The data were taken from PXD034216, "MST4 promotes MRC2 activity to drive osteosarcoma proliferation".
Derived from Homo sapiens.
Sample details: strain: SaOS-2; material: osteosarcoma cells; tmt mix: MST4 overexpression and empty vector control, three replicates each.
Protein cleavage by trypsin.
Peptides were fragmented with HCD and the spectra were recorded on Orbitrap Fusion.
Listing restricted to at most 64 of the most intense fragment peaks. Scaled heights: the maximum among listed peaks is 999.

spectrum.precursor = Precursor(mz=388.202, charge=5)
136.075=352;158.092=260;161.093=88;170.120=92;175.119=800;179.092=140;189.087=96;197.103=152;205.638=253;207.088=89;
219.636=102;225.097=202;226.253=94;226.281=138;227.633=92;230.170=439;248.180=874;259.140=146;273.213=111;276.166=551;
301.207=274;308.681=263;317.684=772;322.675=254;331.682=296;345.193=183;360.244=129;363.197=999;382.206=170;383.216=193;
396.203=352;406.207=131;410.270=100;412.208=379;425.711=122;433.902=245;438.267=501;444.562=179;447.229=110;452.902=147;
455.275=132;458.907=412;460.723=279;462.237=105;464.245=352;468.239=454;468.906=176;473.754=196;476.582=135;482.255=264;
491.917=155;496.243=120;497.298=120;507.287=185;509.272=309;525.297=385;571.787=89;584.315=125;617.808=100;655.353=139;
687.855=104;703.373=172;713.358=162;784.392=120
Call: (tmt)-AHSHEEASRPAATSTR (almost certain, 99%)
Intensity explained: 59% | Precursor neutral mass: 1935.974 Da
Peak identities:
136.075=352 = unknown;158.092=260 = y1-NH3;161.093=88 = int TS-CO;170.120=92 = unknown;175.119=800 = y1;179.092=140 = unknown;189.087=96 = int TS;197.103=152 = int HS-CO;205.638=253 = unknown;207.088=89 = int HS-H2O;
219.636=102 = b2^2+;225.097=202 = int HS;226.253=94 = unknown;226.281=138 = unknown;227.633=92 = unknown;230.170=439 = intact tag;248.180=874 = unknown;259.140=146 = y2-NH3;273.213=111 = a1;276.166=551 = y2;
301.207=274 = b1;308.681=263 = unknown;317.684=772 = unknown;322.675=254 = b4-H2O^2+;331.682=296 = b4^2+;345.193=183 = unknown;360.244=129 = unknown;363.197=999 = y3;382.206=170 = unknown;383.216=193 = unknown;
396.203=352 = b5^2+;406.207=131 = unknown;410.270=100 = a2;412.208=379 = b9^3+;425.711=122 = unknown;433.902=245 = unknown;438.267=501 = b2;444.562=179 = b10^3+;447.229=110 = unknown;452.902=147 = unknown;
455.275=132 = unknown;458.907=412 = unknown;460.723=279 = b6^2+;462.237=105 = unknown;464.245=352 = y4;468.239=454 = b11^3+;468.906=176 = unknown;473.754=196 = y9^2+;476.582=135 = unknown;482.255=264 = unknown;
491.917=155 = b12^3+;496.243=120 = b7^2+;497.298=120 = a3;507.287=185 = b3-H2O;509.272=309 = y10^2+;525.297=385 = b3;571.787=89 = unknown;584.315=125 = unknown;617.808=100 = b9^2+;655.353=139 = unknown;
687.855=104 = unknown;703.373=172 = y7;713.358=162 = unknown;784.392=120 = unknown